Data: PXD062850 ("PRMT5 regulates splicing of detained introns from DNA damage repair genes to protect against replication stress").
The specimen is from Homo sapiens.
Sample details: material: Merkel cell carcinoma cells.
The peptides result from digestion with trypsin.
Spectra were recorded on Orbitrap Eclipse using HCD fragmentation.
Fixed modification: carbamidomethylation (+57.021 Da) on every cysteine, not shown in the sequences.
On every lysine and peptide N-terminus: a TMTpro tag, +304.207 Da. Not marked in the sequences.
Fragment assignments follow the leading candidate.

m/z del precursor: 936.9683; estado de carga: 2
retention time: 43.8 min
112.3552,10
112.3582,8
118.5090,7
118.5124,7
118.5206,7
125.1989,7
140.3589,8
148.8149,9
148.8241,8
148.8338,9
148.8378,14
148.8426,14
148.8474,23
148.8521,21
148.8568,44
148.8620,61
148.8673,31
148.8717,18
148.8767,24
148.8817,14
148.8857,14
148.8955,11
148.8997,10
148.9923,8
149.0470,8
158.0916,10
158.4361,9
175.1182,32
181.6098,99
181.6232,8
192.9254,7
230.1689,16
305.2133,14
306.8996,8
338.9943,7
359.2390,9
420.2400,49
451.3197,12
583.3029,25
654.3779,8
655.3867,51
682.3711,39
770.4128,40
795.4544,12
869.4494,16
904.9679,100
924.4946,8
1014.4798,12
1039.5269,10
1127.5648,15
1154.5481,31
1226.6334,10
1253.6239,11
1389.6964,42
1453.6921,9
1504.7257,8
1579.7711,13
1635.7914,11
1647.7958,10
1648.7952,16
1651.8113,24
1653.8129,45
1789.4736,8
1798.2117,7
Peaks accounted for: y(1) = 175.1182, y(3) = 359.2390, y(12) = 1453.6921, b(1) = 420.2400, b(2) = 583.3029, b(3) = 682.3711, b(4) = 795.4544, b(5) = 924.4946, b(6) = 1039.5269, b(7) = 1154.5481, b(8) = 1253.6239, y(1)-NH3 = 158.0916, y(6)-CH4SO = 655.3867, y(7)-CH4SO = 770.4128, y(9)-CH4SO = 1014.4798, y(10)-CH4SO = 1127.5648, y(11)-CH4SO = 1226.6334, y(12)-CH4SO = 1389.6964, a(3) = 654.3779, precursor-CH4SO^2 = 904.9679, whole tag = 305.2133
ID: DYVIEDDVNM(ox)AIR, 0.99
Molecular formula: C74[13C]7H130N18[15N]2O28S
Monoisotopic mass: 1871.9260 Da
Matched intensity: 43%
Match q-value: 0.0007
Residues whose order the peaks leave open: N9-M10, A11-I12